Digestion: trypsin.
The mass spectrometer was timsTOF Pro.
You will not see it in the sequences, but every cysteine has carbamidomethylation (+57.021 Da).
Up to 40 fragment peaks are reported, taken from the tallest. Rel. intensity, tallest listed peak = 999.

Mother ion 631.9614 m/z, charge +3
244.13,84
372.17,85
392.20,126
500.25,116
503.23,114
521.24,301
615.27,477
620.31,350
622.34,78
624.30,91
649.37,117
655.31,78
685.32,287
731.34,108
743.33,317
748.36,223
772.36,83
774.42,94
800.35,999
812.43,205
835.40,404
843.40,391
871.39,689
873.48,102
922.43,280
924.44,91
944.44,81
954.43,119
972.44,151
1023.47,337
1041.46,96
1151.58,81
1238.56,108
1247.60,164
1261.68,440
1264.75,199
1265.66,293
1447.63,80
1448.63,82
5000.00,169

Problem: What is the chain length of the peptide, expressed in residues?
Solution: Length: 18 residues.

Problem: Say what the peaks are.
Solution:
y2-17	244.13
b7^2+	372.17
y3	392.20
b4	500.25
y4-18	503.23
y4	521.24
b5	615.27
y5	620.31
y6-17	731.34
b7	743.33
y6	748.36
a8	772.36
b8	800.35
y7	835.40
a9	843.40
b9	871.39
y8	922.43
a10	944.44
b10-18	954.43
b10	972.44
y9	1023.47
b11-18	1041.46

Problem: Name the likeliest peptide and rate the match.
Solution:
#1 DRLDDAGGATSSQVEMNK: 99%

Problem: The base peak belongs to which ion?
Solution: Peak m/z 800.35 -> b8: the first 8 residues (DRLDDAGG), charge 1+.

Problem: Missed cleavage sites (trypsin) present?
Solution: n = 1; after R2.